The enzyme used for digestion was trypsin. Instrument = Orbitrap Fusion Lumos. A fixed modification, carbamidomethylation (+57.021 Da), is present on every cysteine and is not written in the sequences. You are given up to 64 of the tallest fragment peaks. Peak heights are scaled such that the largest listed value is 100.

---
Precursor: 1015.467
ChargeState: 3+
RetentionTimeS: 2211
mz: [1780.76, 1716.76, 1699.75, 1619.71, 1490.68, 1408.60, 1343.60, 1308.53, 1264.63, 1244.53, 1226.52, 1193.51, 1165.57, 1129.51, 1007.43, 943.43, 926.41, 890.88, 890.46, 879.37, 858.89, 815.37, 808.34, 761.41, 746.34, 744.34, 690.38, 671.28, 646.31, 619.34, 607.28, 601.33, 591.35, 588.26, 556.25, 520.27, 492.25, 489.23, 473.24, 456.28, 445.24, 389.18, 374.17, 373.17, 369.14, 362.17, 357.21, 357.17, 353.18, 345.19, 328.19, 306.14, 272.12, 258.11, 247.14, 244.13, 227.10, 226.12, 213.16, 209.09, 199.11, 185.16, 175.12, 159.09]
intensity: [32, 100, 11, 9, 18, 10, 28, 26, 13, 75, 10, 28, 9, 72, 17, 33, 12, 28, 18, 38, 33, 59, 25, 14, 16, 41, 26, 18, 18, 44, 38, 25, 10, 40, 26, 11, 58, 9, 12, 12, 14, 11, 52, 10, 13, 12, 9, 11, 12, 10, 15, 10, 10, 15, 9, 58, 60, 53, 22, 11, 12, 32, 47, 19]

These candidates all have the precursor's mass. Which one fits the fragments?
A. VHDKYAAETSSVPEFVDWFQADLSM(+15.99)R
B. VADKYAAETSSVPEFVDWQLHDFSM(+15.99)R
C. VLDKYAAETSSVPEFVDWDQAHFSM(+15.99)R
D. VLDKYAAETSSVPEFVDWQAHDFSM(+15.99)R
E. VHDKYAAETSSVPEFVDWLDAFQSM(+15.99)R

Candidate D, VLDKYAAETSSVPEFVDWQAHDFSM(+15.99)R.

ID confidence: 99%
Fragment matches: 159.09 immonium W, 175.12 y1, 185.16 a2, 213.16 b2, 272.12 internal AAE, 306.14 internal YAA, 328.19 b3, 345.19 y3-CH4SO, 357.21 internal LDK, 362.17 internal FVD, 373.17 internal AAET, 374.17 internal PEF, 456.28 b4, 473.24 internal VPEF, 492.25 y4-CH4SO, 520.27 internal LDKY, 556.25 y4, 588.26 internal PEFVD, 591.35 a5, 601.33 b5-H2O, 607.28 y5-CH4SO, 619.34 b5, 671.28 y5, 690.38 b6, 744.34 y6-CH4SO, 761.41 b7, 808.34 y6, 815.37 y7-CH4SO, 858.89 y14-CH4SO++, 879.37 y7, 890.46 b8, 890.88 y14++, 943.43 y8-CH4SO, 1007.43 y8, 1129.51 y9-CH4SO, 1165.57 b11, 1193.51 y9, 1244.53 y10-CH4SO, 1264.63 b12, 1308.53 y10, 1343.60 y11-CH4SO, 1490.68 y12-CH4SO, 1619.71 y13-CH4SO, 1716.76 y14-CH4SO, 1780.76 y14